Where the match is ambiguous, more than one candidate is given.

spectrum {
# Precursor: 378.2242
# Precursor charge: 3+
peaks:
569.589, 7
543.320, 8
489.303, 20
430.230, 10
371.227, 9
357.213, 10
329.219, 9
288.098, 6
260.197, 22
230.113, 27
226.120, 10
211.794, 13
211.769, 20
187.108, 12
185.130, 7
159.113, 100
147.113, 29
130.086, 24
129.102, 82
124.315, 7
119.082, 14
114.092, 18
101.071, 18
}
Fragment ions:
147.113	y1
260.197	y2
489.303	y4
187.108	b2
430.230	b4
543.320	b5
129.102	y1-H2O
130.086	y1-NH3
371.227	y3-NH3
159.113	a2
230.113	int(TQ)
357.213	int(KDL)
101.071	Imm-Q
Top hit: SVKDLTTQLK (secure, 99%)
Elemental formula: C49H89N13O17; Calculated monoisotopic mass: 1131.6499 Da; Precursor mass error: +0.7 ppm; Intensity explained: 77%; Bonds covered: 6 of 9; From protein: Probable extra-cytoplasmic solute receptor,putative component of transport system, tripartite tricarboxylate transport (TTT) family (H16_A3718, Q0K5E7); Location: 139-148; Protein's organism: Cupriavidus necator; Measured neutral mass: 1131.651 Da; Order not shown by the fragments: S1-V2, K3-D4, T7-Q8

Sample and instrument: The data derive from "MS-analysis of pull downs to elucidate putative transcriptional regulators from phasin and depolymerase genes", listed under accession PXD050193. Organism: Cupriavidus necator H16. Biotinylated promoter DNA on streptavidin magnetic beads pulled down proteins from French-press lysates. Eluates were separated by SDS-PAGE, then in-gel reduced, alkylated and trypsin-digested, and desalted on C18 StageTips. Analysis used a 50 cm C18 nanoLC column on a Q Exactive HF, DDA top10 HCD. Experimental condition: strain: Re2058/pCB113 (derived from H16); material: promoter pull-down eluate from crude protein extract; medium: mineral salts medium with canola oil and urea; treatment: promoter DNA pull-down. Proteins were proteolysed with trypsin. For these measurements the instrument was Q Exactive HF. Processing: isotope clusters collapsed and converted to charge 1; other peaks left as measured.